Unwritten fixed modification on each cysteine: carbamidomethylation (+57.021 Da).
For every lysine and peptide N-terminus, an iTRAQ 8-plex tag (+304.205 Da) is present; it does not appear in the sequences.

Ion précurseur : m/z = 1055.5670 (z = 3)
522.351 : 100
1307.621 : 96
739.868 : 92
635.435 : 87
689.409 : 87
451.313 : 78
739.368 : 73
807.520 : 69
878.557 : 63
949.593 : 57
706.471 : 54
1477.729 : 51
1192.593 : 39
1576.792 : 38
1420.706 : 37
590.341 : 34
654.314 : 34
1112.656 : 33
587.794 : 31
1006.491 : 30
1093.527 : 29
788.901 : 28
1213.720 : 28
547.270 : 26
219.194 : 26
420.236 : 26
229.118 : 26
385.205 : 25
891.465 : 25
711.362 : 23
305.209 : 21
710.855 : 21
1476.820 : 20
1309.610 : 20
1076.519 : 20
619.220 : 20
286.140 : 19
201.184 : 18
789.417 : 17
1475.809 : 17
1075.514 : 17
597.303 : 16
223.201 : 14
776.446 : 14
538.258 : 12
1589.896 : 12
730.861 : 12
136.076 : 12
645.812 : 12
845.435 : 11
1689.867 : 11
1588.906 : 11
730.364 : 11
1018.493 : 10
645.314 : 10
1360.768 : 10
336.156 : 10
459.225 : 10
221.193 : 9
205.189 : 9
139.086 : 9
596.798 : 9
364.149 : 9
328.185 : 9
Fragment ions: 136.08 -> immonium Y, 229.12 -> int DL, 286.14 -> int DLG, 305.21 -> whole tag, 328.19 -> int VDL, 336.16 -> int TYA, 364.15 -> int DFT, 385.21 -> int VDLG, 420.24 -> b1, 451.31 -> y1, 522.35 -> y2, 590.34 -> b3, 635.44 -> y3, 689.41 -> b4, 706.47 -> y4, 776.45 -> b5, 807.52 -> y5, 878.56 -> y6, 891.47 -> b6, 949.59 -> y7, 1006.49 -> b7, 1075.51 -> b8-H2O, 1076.52 -> b8-H2O 13C, 1093.53 -> b8, 1112.66 -> y8, 1192.59 -> b9, 1307.62 -> b10, 1360.77 -> y10, 1420.71 -> b11, 1475.81 -> y11, 1476.82 -> y11 13C, 1477.73 -> b12, 1576.79 -> b13, 1689.87 -> b14
Sequence: DGLVSDDSVDLGVIDFTYAATALAK [confident, 99%]
Modified residues: only the fixed ones
Chemical formula: C127[13C]14H226N32[15N]2O47
Mass error: +1.3 ppm
Explained intensity: 67%
Bond coverage: 22 of 24
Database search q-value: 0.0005
From protein: glutamate--tRNA ligase (GluRS_2, B7GCT6)
Protein's organism: Phaeodactylum tricornutum
Observed mass: 3163.679 Da
Stretches of unproven order: G2-L3, F16-T17

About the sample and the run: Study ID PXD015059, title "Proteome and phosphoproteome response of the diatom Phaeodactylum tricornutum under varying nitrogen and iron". Sample source (organism): Phaeodactylum tricornutum. The proteins had been digested by trypsin. Instrument of acquisition: LTQ Orbitrap Velos.